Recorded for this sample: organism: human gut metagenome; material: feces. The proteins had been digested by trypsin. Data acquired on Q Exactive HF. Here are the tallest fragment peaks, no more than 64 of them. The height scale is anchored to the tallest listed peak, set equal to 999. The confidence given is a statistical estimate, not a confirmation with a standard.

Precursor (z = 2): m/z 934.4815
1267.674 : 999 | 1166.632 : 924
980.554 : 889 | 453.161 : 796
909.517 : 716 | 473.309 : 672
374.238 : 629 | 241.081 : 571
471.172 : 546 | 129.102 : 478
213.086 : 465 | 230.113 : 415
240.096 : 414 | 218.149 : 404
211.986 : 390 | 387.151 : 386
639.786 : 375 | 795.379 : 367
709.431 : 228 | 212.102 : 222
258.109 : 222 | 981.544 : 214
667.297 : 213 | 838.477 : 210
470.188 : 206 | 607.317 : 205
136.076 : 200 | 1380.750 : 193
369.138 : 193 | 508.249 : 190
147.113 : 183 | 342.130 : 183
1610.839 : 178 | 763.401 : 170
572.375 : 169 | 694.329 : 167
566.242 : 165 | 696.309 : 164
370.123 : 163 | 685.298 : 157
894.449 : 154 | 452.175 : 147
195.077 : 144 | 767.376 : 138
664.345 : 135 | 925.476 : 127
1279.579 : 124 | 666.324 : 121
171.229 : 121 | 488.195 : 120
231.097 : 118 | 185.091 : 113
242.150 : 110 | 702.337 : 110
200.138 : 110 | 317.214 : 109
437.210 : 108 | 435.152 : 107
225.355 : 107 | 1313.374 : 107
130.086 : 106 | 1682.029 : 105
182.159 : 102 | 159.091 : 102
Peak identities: 147.113 = y1, 218.149 = y2, 317.214 = y3, 374.238 = y4, 473.309 = y5, 572.375 = y6, 709.431 = y7, 838.477 = y8, 909.517 = y9, 980.554 = y10, 1166.632 = y11, 1267.674 = y12, 1380.750 = y13, 1610.839 = y15, 258.109 = b2, 387.151 = b3, 488.195 = b4, 702.337 = b6, 129.102 = y1-H2O, 130.086 = y1-NH3, 200.138 = y2-H2O, 240.096 = b2-H2O, 241.081 = b2-NH3, 369.138 = b3-H2O, 370.123 = b3-NH3, 470.188 = b4-H2O, 471.172 = b4-NH3, 685.298 = b6-NH3, 1279.579 = b11-NH3, 639.786 = b11-H2O++, 767.376 = b14-H2O++, 230.113 = a2, 925.476 = parent-H2O++, 213.086 = internal ET-H2O, 231.097 = internal ET, 437.210 = internal AEHV, 159.091 = immonium W
Ranked matches:
  QEETLTWAAEHVVGVAK (high)
Modifications: none | Molecular formula: C83H130N22O27 | Calculated monoisotopic mass: 1866.9476 Da | Error: +0.5 ppm | Matched intensity: 70% | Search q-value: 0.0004 | Neutral mass: 1866.948 Da | Order not fixed by the main ion series: Q1-E2